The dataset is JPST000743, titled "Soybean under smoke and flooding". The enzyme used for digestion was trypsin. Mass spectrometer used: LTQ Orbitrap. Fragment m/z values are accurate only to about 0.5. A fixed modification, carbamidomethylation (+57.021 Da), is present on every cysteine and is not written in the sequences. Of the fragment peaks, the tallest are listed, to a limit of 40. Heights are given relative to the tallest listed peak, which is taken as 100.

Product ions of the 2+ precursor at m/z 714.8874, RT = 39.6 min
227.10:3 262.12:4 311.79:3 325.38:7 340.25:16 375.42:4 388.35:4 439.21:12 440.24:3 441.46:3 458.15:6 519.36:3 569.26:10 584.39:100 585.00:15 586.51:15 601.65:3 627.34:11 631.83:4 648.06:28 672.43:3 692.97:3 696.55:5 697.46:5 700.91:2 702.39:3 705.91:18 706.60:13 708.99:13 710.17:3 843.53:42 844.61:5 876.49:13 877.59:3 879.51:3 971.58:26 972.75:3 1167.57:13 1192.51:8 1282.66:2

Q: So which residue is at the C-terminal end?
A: Lysine, symbol K.

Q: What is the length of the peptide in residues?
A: It has 12 residues.

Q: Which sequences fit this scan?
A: FNPVQPNIMLQK
Certainty: secure

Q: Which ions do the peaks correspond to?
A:
b2 262.12
y3 388.35
b4 458.15
y4 519.36
b5-NH3 569.26
y10++ 584.39
b5 586.51
parent-H2O++ 705.91
y7 843.53
y7 13C 844.61
y8 971.58
y8 13C 972.75
y10 1167.57
b11 1282.66

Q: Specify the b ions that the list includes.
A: b2, b4, b5 and b11.

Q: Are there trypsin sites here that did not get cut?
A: No site was missed.